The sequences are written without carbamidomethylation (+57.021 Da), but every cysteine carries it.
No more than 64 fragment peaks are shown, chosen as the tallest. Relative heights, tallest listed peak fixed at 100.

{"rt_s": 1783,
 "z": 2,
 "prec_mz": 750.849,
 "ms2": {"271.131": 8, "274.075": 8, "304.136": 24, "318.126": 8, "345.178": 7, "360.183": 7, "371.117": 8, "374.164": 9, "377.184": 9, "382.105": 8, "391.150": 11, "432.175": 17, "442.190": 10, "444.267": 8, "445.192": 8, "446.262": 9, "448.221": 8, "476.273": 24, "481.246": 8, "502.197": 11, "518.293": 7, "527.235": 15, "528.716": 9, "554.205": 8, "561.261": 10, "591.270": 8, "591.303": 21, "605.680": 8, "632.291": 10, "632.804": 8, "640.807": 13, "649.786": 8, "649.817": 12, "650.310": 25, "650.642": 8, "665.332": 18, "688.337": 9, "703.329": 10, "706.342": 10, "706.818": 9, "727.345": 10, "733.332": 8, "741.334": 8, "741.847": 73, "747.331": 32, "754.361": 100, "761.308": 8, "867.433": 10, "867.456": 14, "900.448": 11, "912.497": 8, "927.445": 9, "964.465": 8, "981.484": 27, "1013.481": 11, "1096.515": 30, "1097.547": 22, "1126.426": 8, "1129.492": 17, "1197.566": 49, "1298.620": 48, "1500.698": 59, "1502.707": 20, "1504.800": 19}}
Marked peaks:
y4: 476.273
y5: 591.303
y6: 754.361
y7: 867.456
y8: 981.484
y9: 1096.515
y10: 1197.566
y11: 1298.620
y11^2+: 649.817
b3: 304.136
b7: 747.331
y8-NH3: 964.465
y11-H2O^2+: 640.807
y12-NH3^2+: 706.818
b5-H2O: 502.197
precursor-H2O^2+: 741.847
precursor: 1500.698
int(TTDN): 432.175
int(DTVE): 445.192
Candidate peptides:
1. AMTTDNIYDTVEK | near certain
Modified residues: none
Share of listed intensity explained: 55%
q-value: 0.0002
Protein match: 4-hydroxyphenylpyruvate dioxygenase (CCNA_02616, A0A0H3CB33)
Protein positions: 244-256
Species: Caulobacter vibrioides
Neutral mass: 1499.683 Da
Cleavage: one end was not made by the enzyme
Order not fixed by the main ion series: A1-M2, T10-K13

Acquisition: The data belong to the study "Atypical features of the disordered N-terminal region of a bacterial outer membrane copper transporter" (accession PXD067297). The origin of the sample is Caulobacter vibrioides NA1000. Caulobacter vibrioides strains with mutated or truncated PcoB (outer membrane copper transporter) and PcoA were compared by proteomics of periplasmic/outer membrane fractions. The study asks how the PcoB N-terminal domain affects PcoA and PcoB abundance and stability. Sample conditions: strain: NA1000; medium: PYE. Digestion: trypsin. The instrument used was timsTOF Pro.